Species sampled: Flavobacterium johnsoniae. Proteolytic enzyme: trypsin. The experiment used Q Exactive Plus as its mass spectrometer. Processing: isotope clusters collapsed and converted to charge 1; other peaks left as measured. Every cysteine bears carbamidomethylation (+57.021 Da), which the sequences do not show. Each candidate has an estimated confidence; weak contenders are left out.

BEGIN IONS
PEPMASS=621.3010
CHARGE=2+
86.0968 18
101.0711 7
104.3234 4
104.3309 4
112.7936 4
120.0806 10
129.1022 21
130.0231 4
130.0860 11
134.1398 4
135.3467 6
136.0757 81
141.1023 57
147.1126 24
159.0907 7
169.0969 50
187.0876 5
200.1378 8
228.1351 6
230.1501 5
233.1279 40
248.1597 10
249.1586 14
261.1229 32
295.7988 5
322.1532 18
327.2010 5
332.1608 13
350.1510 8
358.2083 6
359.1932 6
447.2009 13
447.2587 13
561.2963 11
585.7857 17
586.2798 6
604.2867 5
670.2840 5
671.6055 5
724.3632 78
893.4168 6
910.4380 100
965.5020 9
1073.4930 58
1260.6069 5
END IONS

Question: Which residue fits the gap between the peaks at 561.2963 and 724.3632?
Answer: The spacing of 163.0669 matches tyrosine (Y), whose residue mass is 163.0633.

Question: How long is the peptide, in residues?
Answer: Residues: 10.

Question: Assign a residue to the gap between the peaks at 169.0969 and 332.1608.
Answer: Peak-to-peak difference 163.0639; matches tyrosine (Y), residue mass 163.0633.

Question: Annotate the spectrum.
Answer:
m/z 147.1126: y1
m/z 248.1597: y2
m/z 447.2587: y4
m/z 561.2963: y5
m/z 724.3632: y6
m/z 910.4380: y7
m/z 1073.4930: y8
m/z 585.7857: y9^2+
m/z 169.0969: b2
m/z 332.1608: b3
m/z 129.1022: y1-18
m/z 130.0860: y1-17
m/z 230.1501: y2-18
m/z 358.2083: y3-18
m/z 359.1932: y3-17
m/z 893.4168: y7-17
m/z 141.1023: a2
m/z 233.1279: int. PY-28
m/z 261.1229: int. PY
m/z 322.1532: int. YW-28
m/z 350.1510: int. YW
m/z 447.2009: int. PYW
m/z 101.0711: imm. Q
m/z 136.0757: imm. Y
m/z 159.0907: imm. W

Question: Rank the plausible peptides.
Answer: APYWYNAQTK
Estimated probability: 99%
Could also be: none close

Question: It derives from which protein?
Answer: chitinase (SAMN05444388_102313, A0A1M5IZ07), residues 304 to 313 (not unique: other genes encoding it, 1).

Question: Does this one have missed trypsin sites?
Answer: Count: 0.

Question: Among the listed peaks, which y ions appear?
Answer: y1, y2, y4, y5, y6, y7, y8 and y9.

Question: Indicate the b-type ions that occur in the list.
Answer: b2 and b3.